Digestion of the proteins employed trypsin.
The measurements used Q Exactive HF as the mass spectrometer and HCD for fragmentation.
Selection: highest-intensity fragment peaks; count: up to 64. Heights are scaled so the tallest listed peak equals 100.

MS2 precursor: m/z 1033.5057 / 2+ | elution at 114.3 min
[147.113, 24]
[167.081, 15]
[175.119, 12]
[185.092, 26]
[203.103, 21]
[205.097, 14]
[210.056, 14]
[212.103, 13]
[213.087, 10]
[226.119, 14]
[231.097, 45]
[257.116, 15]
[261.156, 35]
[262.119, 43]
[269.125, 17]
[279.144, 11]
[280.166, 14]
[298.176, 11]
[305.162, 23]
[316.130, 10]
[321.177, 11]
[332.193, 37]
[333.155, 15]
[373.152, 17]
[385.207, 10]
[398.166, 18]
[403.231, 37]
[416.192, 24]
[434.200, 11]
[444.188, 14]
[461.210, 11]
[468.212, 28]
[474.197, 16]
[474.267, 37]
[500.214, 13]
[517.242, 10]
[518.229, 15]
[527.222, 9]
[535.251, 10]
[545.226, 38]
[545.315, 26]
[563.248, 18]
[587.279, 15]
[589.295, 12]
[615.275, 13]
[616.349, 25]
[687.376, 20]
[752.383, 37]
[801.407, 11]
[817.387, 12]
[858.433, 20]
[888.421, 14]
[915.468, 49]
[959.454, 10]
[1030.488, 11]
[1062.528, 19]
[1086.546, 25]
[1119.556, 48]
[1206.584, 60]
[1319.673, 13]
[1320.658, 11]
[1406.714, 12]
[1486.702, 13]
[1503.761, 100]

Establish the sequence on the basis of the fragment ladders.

The precursor's neutral mass is 2064.997 Da, given m/z 1033.5057 and charge 2+.

The y ladder begins at 19.018 (water plus a proton) and is read from the C-terminus:
y1 147.113: +128.095 = K
y2 261.156: +114.043 = N
y3 332.193: +71.037 = A
y4 403.231: +71.038 = A
y5 474.267: +71.036 = A
y6 545.315: +71.048 = A
y7 616.349: +71.034 = A
y8 687.376: +71.027 = A
y10 858.433: +171.057 = perhaps G + N (order unknown)
y11 915.468: +57.035 = G
y12 1062.528: +147.060 = F
y13 1119.556: +57.028 = G
y14 1206.584: +87.028 = S
y15 1319.673: +113.089 = L/I
y16 1406.714: +87.041 = S
y17 1503.761: +97.047 = P
Step from the final y ion to the whole peptide (MH+): 562.24 = residues left unassigned

We read the b series from the N-terminus, starting from a proton (1.007):
b2 231.097: +230.090 = perhaps E + T, or M + V (order unknown)
b? 563.248: +332.151 = residues left unassigned

Sequence with mass gaps: {230.090}{332.151}PSLSGFG{171.057}AAAAAANK. L is written for L/I.

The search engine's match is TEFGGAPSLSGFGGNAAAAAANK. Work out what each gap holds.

230.090: TE, 230.090 by calculation
332.151: FGGA, 332.148 by calculation
171.057: GN, 171.064 by calculation
Peptide mass: 2064.986 Da (calculated).

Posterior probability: 0.99
Interpreted peaks:
1503.76: y_17
1206.58: y_14
915.47: y_11
1119.56: y_13
231.10: b_2
262.12: int(FGG)
545.23: b_6-18
332.19: y_3
752.38: y_17(2+)
474.27: y_5
403.23: y_4
261.16: y_2
545.32: y_6
185.09: int(PS)
616.35: y_7
147.11: y_1
203.10: a_2
858.43: y_10
687.38: y_8
1062.53: y_12
563.25: b_6
474.20: b_5-18
333.16: int(FGGA)
167.08: int(PS-18)
205.10: int(FG)
226.12: int(GAP)
280.17: int(PSL-18)
1319.67: y_15
1406.71: y_16
589.30: int(PSLSGF)
298.18: int(PSL)
385.21: int(PSLS)
535.25: a_6
213.09: b_2-18